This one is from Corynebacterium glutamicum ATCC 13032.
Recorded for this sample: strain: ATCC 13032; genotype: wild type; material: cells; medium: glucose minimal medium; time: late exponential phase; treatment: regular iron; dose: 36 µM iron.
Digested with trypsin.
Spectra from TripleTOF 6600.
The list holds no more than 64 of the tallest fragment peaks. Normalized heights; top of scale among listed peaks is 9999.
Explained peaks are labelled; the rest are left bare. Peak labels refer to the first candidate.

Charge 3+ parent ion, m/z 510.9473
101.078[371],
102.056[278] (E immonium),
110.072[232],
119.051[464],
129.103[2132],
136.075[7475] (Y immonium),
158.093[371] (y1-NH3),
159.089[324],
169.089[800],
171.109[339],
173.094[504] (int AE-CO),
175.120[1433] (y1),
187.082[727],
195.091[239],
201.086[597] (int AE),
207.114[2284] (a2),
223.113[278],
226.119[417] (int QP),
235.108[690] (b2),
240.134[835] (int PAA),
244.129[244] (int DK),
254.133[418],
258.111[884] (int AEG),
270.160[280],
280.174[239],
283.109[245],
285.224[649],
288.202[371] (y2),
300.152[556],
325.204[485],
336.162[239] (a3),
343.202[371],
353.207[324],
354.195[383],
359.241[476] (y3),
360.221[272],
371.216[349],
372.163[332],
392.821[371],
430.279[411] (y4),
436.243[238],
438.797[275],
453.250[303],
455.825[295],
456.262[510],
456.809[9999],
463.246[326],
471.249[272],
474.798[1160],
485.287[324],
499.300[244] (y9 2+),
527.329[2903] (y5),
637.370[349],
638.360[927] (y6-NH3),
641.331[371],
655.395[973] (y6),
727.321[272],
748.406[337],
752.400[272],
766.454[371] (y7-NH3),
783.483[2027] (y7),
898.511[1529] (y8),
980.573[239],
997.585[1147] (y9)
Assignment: YAEGIVDKQPAAIR 99%
Chemical formula: C68H111N19O21; Calculated mass: 1529.8202 Da; Bonds covered: 10 of 13; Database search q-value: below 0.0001; Protein: Hydroxyethylthiazole kinase (thiM, Q8NQH0); Protein positions: 106-119